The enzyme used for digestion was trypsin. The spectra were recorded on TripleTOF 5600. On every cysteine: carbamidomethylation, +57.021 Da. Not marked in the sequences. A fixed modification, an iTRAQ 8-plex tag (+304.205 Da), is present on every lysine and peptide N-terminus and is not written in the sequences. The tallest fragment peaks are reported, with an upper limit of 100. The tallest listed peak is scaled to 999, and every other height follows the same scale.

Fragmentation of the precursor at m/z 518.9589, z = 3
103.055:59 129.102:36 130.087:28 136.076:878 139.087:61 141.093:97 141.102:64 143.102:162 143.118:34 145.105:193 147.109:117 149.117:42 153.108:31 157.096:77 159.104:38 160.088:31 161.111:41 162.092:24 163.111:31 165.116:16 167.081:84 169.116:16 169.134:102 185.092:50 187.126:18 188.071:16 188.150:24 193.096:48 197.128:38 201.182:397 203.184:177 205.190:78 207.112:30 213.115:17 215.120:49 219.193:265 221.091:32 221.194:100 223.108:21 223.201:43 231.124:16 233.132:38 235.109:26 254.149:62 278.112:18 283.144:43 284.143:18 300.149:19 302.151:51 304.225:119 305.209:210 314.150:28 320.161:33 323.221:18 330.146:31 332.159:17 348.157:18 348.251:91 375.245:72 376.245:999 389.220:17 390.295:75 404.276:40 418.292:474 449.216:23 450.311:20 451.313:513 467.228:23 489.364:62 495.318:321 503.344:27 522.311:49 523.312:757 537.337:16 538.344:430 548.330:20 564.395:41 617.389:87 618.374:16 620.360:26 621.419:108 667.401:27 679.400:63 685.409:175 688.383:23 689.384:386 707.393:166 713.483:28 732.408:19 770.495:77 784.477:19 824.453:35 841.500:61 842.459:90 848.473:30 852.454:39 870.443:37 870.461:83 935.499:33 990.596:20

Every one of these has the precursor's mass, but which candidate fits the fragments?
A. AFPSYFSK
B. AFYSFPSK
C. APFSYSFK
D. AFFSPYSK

Answer A: AFPSYFSK. The b and y ion matches total 10 for A, 4 for B, 8 for C and 4 for D.

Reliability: confident
Labelled peaks:
* 451.313 = y1
* 538.344 = y2
* 685.409 = y3
* 848.473 = y4
* 935.499 = y5
* 376.245 = b1
* 523.312 = b2
* 620.360 = b3
* 707.393 = b4
* 870.461 = b5
* 667.401 = y3-H2O
* 689.384 = b4-H2O
* 852.454 = b5-H2O
* 348.251 = a1
* 495.318 = a2
* 679.400 = a4
* 842.459 = a5
* 332.159 = internal FPS
* 136.076 = imm. Y
* 305.209 = tag ion